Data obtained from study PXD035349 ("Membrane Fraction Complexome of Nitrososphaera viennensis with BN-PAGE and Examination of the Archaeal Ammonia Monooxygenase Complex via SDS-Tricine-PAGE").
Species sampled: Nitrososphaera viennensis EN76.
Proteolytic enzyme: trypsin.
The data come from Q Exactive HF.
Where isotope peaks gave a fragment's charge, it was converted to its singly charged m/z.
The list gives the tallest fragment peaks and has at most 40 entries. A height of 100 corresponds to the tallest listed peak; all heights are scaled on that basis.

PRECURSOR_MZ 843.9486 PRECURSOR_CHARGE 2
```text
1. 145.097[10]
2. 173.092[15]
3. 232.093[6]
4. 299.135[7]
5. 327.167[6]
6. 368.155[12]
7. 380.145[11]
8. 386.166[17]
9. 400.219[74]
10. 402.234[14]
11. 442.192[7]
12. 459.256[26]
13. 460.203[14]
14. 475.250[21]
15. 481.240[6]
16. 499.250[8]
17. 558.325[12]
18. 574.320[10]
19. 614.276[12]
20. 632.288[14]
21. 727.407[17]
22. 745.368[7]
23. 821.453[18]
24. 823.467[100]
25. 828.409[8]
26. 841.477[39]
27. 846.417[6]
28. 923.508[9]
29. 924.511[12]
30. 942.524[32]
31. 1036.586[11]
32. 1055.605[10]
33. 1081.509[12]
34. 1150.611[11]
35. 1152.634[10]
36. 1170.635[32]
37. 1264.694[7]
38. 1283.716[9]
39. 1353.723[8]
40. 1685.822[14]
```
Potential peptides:
1) TASGSIDITP(ox)AVVGPGTK | tentative
2) TASGSIDITPAVVGP(ox)GTK | speculative
Peak assignments for the first candidate: {"a_2+": 145.097, "b_2+": 173.092, "int(SGS)": 232.093, "b_4-H2O+": 299.135, "b_5-H2O+": 386.166, "y_4+": 402.234, "y_5+": 459.256, "b_6-H2O+": 499.250, "y_6+": 558.325, "b_7-H2O+": 614.276, "b_7+": 632.288, "b_8+": 745.368, "y_9-H2O+": 823.467, "b_9-H2O+": 828.409, "y_9+": 841.477, "b_9+": 846.417, "y_10-H2O+": 924.511, "y_10+": 942.524, "y_11+": 1055.605, "y_12-H2O+": 1152.634, "y_12+": 1170.635, "y_13+": 1283.716, "y_14-NH3+": 1353.723}